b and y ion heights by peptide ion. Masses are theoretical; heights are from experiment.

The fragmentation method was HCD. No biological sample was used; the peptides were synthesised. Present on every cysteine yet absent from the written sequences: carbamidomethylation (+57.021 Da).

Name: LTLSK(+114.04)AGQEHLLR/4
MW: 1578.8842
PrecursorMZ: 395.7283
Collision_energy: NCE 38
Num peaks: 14
175.119 46 y1
215.139 26 b2
269.677 18 y4++
288.203 32 y2
329.200 5 b5++
389.219 8 y9+++
401.287 42 y3
426.738 26 y7++
462.257 36 y8++
538.346 61 y4
667.389 36 y5
795.447 8 y6
852.469 61 y7
923.506 100 y8

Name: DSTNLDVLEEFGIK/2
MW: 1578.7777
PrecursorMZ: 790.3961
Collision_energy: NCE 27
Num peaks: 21
147.113 10 y1
203.066 11 b2
260.197 3 y2
304.114 4 b3
317.218 15 y3
418.157 18 b4
464.287 17 y4
531.241 31 b5
593.329 18 y5
646.268 8 b6
689.367 5 y12++
722.372 37 y6
745.336 9 b7
835.456 71 y7
858.420 3 b8
934.524 40 y8
987.463 1 b9
1049.551 100 y9
1162.635 29 y10
1276.678 16 y11
1377.726 3 y12

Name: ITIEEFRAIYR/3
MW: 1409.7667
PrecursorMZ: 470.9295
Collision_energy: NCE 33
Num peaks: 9
175.119 10 y1
215.139 12 b2
338.182 2 y2
413.240 13 y6++
477.761 10 y7++
522.303 4 y4
542.283 25 y8++
598.825 77 y9++
649.349 100 y10++

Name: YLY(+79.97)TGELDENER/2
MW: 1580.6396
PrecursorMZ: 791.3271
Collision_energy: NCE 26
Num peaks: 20
175.119 8 y1
277.155 42 b2
304.162 4 y2
418.204 9 y3
520.184 75 b3
547.247 16 y4
621.232 22 b4
653.253 13 y10++
662.274 28 y5
678.253 2 b5
709.795 22 y11++
775.358 30 y6
807.296 10 b6
904.401 13 y7
920.380 5 b7
961.422 61 y8
1035.407 4 b8
1062.470 79 y9
1305.500 100 y10
1418.583 1 y11

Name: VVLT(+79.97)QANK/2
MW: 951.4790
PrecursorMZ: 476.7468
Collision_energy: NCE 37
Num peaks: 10
147.113 27 y1
199.144 100 b2
261.156 62 y2
312.228 4 b3
332.193 53 y3
427.213 41 y7++
460.251 29 y4
493.242 5 b4
754.349 10 y6
853.418 6 y7